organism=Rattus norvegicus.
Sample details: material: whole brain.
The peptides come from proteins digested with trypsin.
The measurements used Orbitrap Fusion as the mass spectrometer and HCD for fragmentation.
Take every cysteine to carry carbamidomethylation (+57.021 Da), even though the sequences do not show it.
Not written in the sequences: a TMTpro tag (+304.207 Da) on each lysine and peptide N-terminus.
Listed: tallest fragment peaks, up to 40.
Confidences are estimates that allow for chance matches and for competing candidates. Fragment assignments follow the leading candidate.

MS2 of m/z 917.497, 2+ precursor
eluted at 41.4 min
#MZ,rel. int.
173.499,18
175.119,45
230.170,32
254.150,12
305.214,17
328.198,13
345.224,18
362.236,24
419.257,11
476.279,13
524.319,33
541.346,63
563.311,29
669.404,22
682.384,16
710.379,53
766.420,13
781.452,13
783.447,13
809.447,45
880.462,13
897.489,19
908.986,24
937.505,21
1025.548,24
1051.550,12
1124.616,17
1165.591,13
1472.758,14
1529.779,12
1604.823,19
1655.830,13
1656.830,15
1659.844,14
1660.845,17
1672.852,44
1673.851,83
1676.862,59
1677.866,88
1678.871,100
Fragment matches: 175.119 [y1 +R] | 345.224 [y3 +GL] | 541.346 [y5 +PV] | 669.404 [y6 +Q] | 783.447 [y7 +N] | 897.489 [y8 +N] | 1025.548 [y9 +Q] | 1124.616 [y10 +V] | 1472.758 [y14] | 362.236 [b1 +G] | 419.257 [b2 +G] | 476.279 [b3 +G] | 563.311 [b4 +S] | 710.379 [b5 +F] | 809.447 [b6 +V] | 937.505 [b7 +Q] | 1051.550 [b8 +N] | 1165.591 [b9 +N] | 328.198 [y3-NH3] | 524.319 [y5-NH3] | 766.420 [y7-NH3] | 880.462 [y8-NH3] | 1529.779 [b13-NH3] | 682.384 [a5] | 781.452 [a6] | 908.986 [precursor-NH3^2] | 254.150 [PVG internal] | 305.214 [cleaved tag]
Peptide: GGGSFVQNNQPVGLR
Match confidence: very high, 99%
PTMs: only the fixed ones | Chemical formula: C73[13C]7H129N23[15N]2O24 | Calculated mass: 1832.9818 Da | Matched intensity: 55% | Cleavages seen: 12 of 14 | Protein: Kinesin-1 heavy chain (Kif5b, Q2PQA9) | Position in protein: 942-956 | Taxon: Rattus norvegicus | Precursor neutral mass: 1832.979 Da | Residues the ladder does not order: P11-V12, G13-L14